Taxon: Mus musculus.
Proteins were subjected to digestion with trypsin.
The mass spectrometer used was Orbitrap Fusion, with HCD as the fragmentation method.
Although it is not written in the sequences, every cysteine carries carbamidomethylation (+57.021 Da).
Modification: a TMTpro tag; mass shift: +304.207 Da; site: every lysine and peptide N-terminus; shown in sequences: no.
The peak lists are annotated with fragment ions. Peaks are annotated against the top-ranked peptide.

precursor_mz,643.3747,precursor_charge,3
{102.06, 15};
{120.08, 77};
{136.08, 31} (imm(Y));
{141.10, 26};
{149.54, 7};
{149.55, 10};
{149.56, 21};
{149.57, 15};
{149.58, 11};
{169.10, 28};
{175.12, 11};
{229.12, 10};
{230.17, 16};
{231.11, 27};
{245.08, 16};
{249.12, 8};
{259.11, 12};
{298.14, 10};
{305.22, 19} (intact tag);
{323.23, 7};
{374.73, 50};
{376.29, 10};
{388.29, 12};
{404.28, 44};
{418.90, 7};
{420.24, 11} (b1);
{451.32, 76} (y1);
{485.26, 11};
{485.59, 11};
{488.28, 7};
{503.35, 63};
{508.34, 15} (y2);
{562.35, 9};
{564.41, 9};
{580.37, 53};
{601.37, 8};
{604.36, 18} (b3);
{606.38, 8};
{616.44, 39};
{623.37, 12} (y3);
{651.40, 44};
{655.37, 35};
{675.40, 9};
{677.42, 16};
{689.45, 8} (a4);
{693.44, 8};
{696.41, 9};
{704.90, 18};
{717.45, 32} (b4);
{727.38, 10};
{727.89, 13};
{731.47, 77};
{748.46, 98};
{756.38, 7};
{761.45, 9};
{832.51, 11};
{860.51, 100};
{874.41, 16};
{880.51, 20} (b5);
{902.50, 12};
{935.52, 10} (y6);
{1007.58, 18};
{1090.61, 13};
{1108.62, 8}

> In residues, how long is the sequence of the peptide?
Length: 12 residues.

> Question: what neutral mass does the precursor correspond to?
Computed: 1927.102 Da. Method: (m/z − 1.00728) × 3.

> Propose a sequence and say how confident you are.
DLALYLPSQDGK (prob. 0.90)
Looks chimeric with: VVLDEFTAPAEK (3+), giving 503.35: b2, 580.37: y2, 616.44: b3, 651.40: y3, 731.47: b4, 748.46: y4, 860.51: b5, 1007.58: b6, 1108.62: b7